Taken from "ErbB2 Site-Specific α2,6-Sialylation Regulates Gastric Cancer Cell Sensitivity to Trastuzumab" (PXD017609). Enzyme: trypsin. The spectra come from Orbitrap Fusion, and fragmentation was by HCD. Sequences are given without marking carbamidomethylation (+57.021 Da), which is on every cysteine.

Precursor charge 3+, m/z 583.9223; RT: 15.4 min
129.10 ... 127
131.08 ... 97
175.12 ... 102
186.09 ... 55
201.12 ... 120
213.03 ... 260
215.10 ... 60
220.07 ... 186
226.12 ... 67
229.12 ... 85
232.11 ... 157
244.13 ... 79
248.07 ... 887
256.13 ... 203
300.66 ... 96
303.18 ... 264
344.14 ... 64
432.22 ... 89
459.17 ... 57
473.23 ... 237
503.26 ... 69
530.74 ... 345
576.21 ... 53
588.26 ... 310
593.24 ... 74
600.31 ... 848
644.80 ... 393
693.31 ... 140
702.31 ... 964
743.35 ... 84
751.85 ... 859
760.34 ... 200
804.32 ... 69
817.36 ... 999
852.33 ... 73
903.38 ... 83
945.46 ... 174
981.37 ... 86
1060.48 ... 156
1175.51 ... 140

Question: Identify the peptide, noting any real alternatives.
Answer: SCVDLDDKGCPAEQR
Certainty: secure
Close rivals: none in contention

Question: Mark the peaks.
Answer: y1+ = 175.12, int DL-CO = 201.12, int VD = 215.10, a2+ = 220.07, int DL = 229.12, int DK = 244.13, b2+ = 248.07, y5++ = 300.66, y2+ = 303.18, int DLD = 344.14, y3+ = 432.22, int DLDD = 459.17, y8++ = 473.23, y4+ = 503.26, y9++ = 530.74, y10++ = 588.26, y5+ = 600.31, y11++ = 644.80, y12-H2O++ = 693.31, y12++ = 702.31, y13++ = 751.85, y6+ = 760.34, y7+ = 817.36, y8+ = 945.46, y9+ = 1060.48, y10+ = 1175.51

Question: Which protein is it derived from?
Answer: Receptor tyrosine-protein kinase erbB-2 (ERBB2, P04626), residues 633 to 647.

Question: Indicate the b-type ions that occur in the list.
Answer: b2.

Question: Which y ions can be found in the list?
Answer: y1, y2, y3, y4, y5, y6, y7, y8, y9, y10, y11, y12 and y13.